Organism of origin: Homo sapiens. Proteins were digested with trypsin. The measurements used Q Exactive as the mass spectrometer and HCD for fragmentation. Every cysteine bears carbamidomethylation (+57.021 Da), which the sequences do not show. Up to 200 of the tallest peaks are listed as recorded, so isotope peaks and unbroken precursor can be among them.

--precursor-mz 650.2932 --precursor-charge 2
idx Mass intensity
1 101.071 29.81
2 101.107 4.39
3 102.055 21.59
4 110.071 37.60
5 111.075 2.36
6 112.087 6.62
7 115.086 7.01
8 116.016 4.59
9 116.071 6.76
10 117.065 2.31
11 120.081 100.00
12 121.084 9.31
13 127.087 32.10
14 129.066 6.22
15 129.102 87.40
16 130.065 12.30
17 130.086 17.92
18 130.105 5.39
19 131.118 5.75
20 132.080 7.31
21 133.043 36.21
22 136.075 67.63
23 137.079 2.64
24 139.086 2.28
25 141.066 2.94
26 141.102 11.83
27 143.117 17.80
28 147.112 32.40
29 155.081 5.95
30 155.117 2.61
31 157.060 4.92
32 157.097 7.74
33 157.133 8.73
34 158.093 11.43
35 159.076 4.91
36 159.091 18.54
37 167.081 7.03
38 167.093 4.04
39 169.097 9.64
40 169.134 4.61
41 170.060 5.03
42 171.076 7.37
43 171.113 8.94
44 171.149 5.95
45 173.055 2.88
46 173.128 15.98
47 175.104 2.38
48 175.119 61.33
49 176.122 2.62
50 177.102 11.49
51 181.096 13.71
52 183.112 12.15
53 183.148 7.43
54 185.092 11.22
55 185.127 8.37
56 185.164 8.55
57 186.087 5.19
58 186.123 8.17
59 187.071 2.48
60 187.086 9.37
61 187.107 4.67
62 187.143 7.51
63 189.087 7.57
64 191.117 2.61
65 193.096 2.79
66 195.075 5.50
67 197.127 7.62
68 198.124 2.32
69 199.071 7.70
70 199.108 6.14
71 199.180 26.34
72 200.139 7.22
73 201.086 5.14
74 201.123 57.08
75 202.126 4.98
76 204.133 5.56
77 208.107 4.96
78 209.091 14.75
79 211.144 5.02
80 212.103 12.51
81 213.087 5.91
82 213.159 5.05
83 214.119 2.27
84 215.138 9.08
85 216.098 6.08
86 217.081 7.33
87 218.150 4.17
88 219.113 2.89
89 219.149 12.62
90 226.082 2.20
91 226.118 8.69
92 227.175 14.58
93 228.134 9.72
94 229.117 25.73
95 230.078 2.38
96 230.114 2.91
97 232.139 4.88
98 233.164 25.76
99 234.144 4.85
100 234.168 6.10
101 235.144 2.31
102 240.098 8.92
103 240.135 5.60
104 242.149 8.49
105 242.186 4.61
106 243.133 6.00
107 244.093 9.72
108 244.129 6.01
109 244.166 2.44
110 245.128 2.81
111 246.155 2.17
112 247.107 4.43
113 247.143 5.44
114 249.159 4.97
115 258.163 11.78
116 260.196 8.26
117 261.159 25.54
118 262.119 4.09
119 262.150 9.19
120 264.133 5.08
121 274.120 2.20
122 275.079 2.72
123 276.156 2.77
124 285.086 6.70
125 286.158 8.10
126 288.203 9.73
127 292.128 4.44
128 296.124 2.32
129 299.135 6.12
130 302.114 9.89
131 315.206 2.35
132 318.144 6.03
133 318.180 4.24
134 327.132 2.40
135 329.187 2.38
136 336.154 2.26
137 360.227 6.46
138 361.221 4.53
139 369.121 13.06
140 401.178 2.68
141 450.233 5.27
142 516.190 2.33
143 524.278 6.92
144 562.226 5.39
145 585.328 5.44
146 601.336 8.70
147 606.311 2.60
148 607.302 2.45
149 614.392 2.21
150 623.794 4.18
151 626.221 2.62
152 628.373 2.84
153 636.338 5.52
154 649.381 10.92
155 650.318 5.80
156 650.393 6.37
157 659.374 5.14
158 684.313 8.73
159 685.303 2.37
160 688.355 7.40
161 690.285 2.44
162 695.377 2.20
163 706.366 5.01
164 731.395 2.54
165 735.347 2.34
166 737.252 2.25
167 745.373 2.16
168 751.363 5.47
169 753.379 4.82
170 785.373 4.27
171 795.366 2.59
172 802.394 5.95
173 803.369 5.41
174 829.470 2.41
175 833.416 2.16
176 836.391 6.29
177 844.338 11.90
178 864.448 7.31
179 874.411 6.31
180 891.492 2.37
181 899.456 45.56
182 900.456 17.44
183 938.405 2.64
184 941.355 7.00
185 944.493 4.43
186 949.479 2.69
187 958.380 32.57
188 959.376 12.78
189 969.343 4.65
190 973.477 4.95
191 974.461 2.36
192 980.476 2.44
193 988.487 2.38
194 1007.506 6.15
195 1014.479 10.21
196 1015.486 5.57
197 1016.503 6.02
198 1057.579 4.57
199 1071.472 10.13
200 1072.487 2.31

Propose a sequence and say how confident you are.
* DLINCCYVSR - 0.99

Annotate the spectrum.
175.119 (y1); 262.150 (y2); 361.221 (y3); 524.278 (y4); 684.313 (y5); 844.338 (y6); 958.380 (y7); 1071.472 (y8); 229.117 (b2); 158.093 (y1-17); 245.128 (y2-17); 941.355 (y7-17); 201.123 (a2); 112.087 (R-17 immonium); 133.043 (C(cam) immonium); 136.075 (Y immonium); 137.079 (Y immonium 13C); 176.122 (y1 13C); 202.126 (a2 13C); 959.376 (y7 13C)
Further peaks fit a co-eluting peptide: VWDPNSPLTDR, 2+, precursor 650.32. Ions: 401.178 (b3); 688.355 (y6); 899.456 (y8); 1014.479 (y9)